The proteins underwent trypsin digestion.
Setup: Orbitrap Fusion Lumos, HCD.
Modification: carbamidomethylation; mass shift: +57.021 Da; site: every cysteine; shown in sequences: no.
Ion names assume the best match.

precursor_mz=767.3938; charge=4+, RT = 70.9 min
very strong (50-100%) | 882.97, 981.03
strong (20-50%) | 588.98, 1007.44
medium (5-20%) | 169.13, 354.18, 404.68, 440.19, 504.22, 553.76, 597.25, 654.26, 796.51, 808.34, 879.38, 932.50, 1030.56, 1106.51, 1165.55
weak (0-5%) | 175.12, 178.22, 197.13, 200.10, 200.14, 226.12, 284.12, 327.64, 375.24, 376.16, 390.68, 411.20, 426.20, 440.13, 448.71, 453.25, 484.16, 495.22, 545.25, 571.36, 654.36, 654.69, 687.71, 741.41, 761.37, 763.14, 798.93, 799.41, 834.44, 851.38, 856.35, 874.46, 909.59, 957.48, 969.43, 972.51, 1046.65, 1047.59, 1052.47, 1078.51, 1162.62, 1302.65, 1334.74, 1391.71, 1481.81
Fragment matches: y17 2+ (981.03), y15 2+ (882.97), b10 (1007.44), y15 3+ (588.98), b11 (1106.51), b9 2+ (440.19), b6 (654.26), b11 2+ (553.76), y7 (796.51), b8 2+ (404.68), b8 (808.34), b9 (879.38), b5 (597.25), int VP-CO (169.13), b10 2+ (504.22), y18 2+ (1030.56), int PGAQ (354.18), y16 2+ (932.50), int VP (197.13), y12 2+ (741.41), y5 (571.36), b7 2+ (376.16), y8 (909.59), y17-NH3 2+ (972.51), y14 2+ (834.44), y15-NH3 2+ (874.46), b4 (484.16), y1 (175.12), y9 (1046.65), int AQ (200.10), a11 (1078.51), y17 3+ (654.36), prec-NH3 4+ (763.14), b10-H2O 2+ (495.22), a9 (851.38), b11-NH3 2+ (545.25), y12 (1481.81), b6 2+ (327.64), y3 (375.24), int PGA (226.12), y11 (1334.74), int PGAQV (453.25), int PAD (284.12)
ID: HDACLGPGAQVPVPADFCQHLPKPVTVR 99%
Modifications: only the fixed ones
Molecular formula: C135H212N40O38S2
Theoretical neutral mass: 3065.5328 Da
Precursor mass error: +4.3 ppm
Intensity explained: 90%
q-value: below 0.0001
Residues the ladder does not order: H1-C4, A15-D16, C18-Q19, P22-K23, P24-V25, T26-V27